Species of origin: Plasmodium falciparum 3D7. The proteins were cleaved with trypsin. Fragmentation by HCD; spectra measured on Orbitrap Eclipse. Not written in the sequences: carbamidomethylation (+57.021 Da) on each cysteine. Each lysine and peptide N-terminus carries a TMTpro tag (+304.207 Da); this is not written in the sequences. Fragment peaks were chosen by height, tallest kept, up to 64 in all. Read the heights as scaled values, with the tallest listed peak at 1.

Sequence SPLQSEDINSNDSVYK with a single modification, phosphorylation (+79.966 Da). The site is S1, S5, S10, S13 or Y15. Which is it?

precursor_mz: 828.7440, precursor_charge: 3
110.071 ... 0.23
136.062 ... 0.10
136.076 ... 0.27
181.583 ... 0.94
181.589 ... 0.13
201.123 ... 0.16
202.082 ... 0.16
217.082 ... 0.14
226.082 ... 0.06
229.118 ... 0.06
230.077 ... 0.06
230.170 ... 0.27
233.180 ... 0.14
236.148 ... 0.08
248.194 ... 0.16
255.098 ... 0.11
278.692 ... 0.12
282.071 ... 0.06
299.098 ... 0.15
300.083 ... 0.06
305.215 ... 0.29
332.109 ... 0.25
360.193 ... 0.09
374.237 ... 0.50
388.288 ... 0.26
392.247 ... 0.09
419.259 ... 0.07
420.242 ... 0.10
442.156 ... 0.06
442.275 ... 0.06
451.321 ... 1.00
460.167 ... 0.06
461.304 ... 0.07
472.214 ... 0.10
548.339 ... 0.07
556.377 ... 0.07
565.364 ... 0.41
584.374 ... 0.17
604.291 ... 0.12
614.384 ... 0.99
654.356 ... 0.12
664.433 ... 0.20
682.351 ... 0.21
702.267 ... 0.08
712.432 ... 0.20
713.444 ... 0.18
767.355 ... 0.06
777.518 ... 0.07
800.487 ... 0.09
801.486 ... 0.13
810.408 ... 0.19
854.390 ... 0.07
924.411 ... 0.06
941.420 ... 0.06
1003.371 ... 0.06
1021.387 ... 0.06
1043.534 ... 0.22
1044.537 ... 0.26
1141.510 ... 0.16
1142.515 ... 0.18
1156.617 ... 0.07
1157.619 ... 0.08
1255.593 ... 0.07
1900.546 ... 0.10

The residue carrying it is S1: S[Phospho]PLQSEDINSNDSVYK. b1 at 472.214, b3 at 682.351 and b4 at 810.408 can be explained by S1 but not by S5. What is seen for b3 at 682.351, b4 at 810.408 and b7 at 1141.510 fits S1 and does not fit S10. With the modification on S1 there is a fit to b3 at 682.351, b4 at 810.408 and b7 at 1141.510; with it on S13 there is not.

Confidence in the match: very strong
Interpreted peaks: 451.32 y1, 614.38 y2, 305.22 whole tag, 136.08 immonium Y, 1044.54 b7-H3PO4 13C, 332.11 internal SED, 1043.53 b7-H3PO4, 682.35 b3, 712.43 b4-H3PO4, 810.41 b4, 1142.52 b7 13C, 584.37 b3-H3PO4, 1141.51 b7, 654.36 a3, 472.21 b1, 800.49 y4, 1157.62 b8-H3PO4 13C, 1156.62 b8-H3PO4, 460.17 internal QSED